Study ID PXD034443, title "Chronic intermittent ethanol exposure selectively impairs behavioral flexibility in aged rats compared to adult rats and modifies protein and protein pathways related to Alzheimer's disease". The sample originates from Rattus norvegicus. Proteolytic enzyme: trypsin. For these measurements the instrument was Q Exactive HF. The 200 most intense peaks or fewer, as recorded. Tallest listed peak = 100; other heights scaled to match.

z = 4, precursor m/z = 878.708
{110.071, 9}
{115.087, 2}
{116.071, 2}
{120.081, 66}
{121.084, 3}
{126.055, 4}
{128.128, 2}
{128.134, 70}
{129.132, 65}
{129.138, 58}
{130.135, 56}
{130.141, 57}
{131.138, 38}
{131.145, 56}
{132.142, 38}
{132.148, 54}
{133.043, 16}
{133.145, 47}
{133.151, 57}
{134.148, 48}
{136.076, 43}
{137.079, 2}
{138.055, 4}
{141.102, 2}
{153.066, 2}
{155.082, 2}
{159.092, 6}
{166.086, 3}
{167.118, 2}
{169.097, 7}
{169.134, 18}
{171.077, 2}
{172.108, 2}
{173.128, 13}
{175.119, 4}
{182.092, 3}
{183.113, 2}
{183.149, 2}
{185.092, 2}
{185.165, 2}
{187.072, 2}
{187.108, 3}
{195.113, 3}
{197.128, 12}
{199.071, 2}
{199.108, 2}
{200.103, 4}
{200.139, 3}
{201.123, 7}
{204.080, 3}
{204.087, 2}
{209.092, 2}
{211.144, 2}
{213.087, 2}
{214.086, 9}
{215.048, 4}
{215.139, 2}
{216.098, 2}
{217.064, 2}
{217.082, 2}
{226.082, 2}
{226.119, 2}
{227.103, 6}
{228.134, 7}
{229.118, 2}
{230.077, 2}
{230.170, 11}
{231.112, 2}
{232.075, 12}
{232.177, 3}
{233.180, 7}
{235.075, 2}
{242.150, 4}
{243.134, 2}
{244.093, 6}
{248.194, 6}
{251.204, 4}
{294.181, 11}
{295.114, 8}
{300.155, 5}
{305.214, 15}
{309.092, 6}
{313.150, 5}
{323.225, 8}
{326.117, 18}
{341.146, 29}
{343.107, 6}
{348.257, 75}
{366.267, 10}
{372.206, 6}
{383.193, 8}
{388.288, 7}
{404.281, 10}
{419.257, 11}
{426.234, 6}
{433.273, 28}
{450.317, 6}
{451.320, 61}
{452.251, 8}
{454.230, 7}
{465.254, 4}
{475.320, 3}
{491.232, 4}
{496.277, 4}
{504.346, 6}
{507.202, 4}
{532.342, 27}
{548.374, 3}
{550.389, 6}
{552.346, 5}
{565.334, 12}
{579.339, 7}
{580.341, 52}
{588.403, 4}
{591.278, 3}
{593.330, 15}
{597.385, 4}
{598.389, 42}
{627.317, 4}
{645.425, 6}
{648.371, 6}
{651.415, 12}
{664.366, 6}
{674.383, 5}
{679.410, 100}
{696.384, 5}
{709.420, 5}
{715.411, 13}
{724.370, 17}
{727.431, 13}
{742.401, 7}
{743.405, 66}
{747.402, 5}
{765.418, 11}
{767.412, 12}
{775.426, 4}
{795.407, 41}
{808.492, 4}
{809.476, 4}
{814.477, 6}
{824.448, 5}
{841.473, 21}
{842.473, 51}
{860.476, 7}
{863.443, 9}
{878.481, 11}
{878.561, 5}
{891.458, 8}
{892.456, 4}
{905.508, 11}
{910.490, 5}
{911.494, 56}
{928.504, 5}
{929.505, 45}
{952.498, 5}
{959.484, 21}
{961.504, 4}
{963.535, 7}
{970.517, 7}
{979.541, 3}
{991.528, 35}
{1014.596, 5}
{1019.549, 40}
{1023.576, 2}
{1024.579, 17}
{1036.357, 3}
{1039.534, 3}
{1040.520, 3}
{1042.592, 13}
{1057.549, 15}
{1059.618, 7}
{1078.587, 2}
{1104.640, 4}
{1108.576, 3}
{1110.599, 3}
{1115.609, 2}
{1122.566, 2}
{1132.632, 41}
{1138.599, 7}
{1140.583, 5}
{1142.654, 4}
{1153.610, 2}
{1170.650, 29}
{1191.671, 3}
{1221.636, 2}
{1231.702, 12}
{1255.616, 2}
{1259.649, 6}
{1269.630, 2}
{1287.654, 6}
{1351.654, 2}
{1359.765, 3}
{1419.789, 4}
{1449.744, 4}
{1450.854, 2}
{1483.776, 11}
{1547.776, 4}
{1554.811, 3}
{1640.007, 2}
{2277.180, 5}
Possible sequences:
- [TMTpro]-QFYVSIQPPVGELMAPVFM[Oxidation]SENEFK[TMTpro] - more likely than not, 65%
- [TMTpro]-QFYVSIQPPVGELM[Oxidation]APVFMSENEFK[TMTpro] - less likely, 30%
Neutral mass: 3510.803 Da
Interpreted peaks (top candidate):
* 120.08 = Imm-F
* 121.08 = Imm-F isotope
* 128.13 = reporter ion
* 128.13 = reporter ion
* 129.13 = reporter ion
* 129.14 = reporter ion
* 130.14 = reporter ion
* 130.14 = reporter ion
* 131.14 = reporter ion
* 131.15 = reporter ion
* 132.14 = reporter ion
* 132.15 = reporter ion
* 133.15 = reporter ion
* 133.15 = reporter ion
* 134.15 = reporter ion
* 136.08 = Imm-Y
* 137.08 = Imm-Y isotope
* 141.10 = AP-CO internal
* 167.12 = PP-CO internal
* 169.10 = AP internal
* 169.13 = PV-CO internal
* 173.13 = SI-CO internal
* 183.11 = SI-H2O internal
* 187.07 = GE internal
* 187.11 = VS internal
* 195.11 = PP internal
* 197.13 = PV internal
* 199.07 = SE-H2O internal
* 201.12 = SI internal
* 215.14 = EL-CO internal
* 216.10 = EN-CO internal
* 217.06 = M[Oxidation]S-H2O internal
* 217.08 = SE internal
* 226.08 = EN-H2O internal
* 226.12 = QP internal
* 235.08 = M[Oxidation]S internal
* 242.15 = IQ internal
* 243.13 = EL internal
* 244.09 = EN internal
* 294.18 = PPV internal
* 300.16 = GEL internal
* 305.21 = intact tag
* 383.19 = PVGE internal
* 426.23 = SIQP internal
* 433.27 = b1
* 451.32 = y1
* 491.23 = PVFM[Oxidation] internal
* 496.28 = PVGEL internal
* 552.35 = a2
* 580.34 = b2
* 593.33 = PPVGEL internal
* 598.39 = y2
* 627.32 = PVGELM internal
* 709.42 = y3-H2O
* 715.41 = a3
* 727.43 = y3
* 743.41 = b3
* 814.48 = a4
* 841.47 = y4
* 842.47 = b4
* 911.49 = b5-H2O
* 929.51 = b5
* 952.50 = y5-H2O
* 970.52 = y5
* 1014.60 = a6
* 1024.58 = b6-H2O
* 1039.53 = y6-H2O
* 1040.52 = y6-NH3
* 1042.59 = b6
* 1057.55 = y6
* 1140.58 = y7-CH4SO
* 1142.65 = a7
* 1170.65 = b7
* 1287.65 = y8-CH4SO
* 1351.65 = y8
* 1483.78 = y10-CH4SO
* 1547.78 = y10
* 1554.81 = y11-CH4SO